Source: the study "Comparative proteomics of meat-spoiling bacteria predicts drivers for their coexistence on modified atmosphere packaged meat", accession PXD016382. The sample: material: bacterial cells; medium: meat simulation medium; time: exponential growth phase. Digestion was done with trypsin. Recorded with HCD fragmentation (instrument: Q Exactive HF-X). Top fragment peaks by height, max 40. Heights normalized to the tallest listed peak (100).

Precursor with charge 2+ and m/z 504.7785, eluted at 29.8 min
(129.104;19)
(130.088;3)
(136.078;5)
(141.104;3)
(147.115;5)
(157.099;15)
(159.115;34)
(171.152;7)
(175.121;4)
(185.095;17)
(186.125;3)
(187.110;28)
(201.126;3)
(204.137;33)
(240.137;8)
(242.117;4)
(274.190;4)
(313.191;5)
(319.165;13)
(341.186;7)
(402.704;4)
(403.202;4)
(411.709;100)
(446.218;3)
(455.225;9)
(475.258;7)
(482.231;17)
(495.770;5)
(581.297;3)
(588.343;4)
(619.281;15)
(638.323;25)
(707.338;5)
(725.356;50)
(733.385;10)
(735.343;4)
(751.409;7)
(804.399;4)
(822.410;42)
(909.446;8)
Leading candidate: EKYLGVN(deam)GK [99%]
Formula: C45H73N11O15; Theoretical neutral mass: 1007.5288 Da; Precursor error: +13.6 ppm; Matched intensity: 27%; Bonds covered: 6 of 8; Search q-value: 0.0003; Measured neutral mass: 1007.542 Da; Order not fixed by the main ion series: E1-K2, G5-V6
Annotated peaks: {"129.104": "y1-H2O", "130.088": "y1-NH3", "136.078": "Y immonium", "147.115": "y1", "186.125": "y2-H2O", "187.110": "y2-NH3", "204.137": "y2", "240.137": "b2-H2O", "319.165": "y3", "403.202": "b3-H2O", "475.258": "y5", "495.770": "prec-H2O²⁺", "588.343": "y6", "751.409": "y7"}